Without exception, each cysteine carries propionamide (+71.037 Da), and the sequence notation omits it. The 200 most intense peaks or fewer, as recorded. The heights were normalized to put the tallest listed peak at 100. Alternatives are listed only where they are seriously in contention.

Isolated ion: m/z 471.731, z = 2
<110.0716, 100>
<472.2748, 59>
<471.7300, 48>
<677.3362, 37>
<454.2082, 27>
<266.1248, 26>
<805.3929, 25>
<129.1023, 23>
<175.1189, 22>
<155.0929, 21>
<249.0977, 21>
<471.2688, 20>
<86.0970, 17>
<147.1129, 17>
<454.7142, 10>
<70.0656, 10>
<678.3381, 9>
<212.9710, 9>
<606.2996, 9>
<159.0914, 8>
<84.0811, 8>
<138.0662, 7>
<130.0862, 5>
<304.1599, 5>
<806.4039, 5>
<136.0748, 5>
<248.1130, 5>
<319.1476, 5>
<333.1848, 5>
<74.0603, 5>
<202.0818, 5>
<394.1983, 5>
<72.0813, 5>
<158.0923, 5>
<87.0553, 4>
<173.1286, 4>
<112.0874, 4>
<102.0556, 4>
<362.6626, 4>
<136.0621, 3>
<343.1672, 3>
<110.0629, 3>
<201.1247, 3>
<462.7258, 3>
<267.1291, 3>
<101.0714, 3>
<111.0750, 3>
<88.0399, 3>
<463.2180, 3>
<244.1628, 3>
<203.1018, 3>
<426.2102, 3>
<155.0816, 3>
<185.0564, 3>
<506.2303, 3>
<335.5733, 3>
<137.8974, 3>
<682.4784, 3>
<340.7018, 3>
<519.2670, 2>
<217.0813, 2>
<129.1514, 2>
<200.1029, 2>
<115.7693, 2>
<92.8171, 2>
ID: HQASWASR
Match confidence: 99%
Molecular formula: C40H59N15O12
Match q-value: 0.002
Source protein: Amine oxidase (AOC1, Q3MHQ1)
Residues: 139-146
Protein's organism: Bos taurus
Observed mass: 941.447 Da
Assigned peaks: Imm-Q = 101.0714; Imm-H = 110.0716; Imm-H M+1 = 111.0750; Imm-R-NH3 = 112.0874; y(1)-NH3 = 158.0923; Imm-W = 159.0914; y(1) = 175.1189; int(QA) = 200.1029; b(2)-H2O = 248.1130; b(2)-NH3 = 249.0977; b(2) = 266.1248; b(2) M+1 = 267.1291; b(3)-H2O = 319.1476; y(3) = 333.1848; y(7)-H2O^2 = 394.1983; precursor-H2O^2 = 462.7258; precursor-NH3^2 = 463.2180; precursor^2 = 471.7300; y(4) = 519.2670; y(5) = 606.2996; y(6) = 677.3362; y(6) M+1 = 678.3381; y(7) = 805.3929

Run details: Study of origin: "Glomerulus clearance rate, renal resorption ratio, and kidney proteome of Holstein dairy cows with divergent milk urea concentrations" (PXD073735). Organism of origin: Bos taurus. Sample details: strain: German Holstein; material: kidney cortex and medulla; medium: total mixed ration, 15% crude protein. The enzyme used for digestion was trypsin. MS used: Q Exactive HF.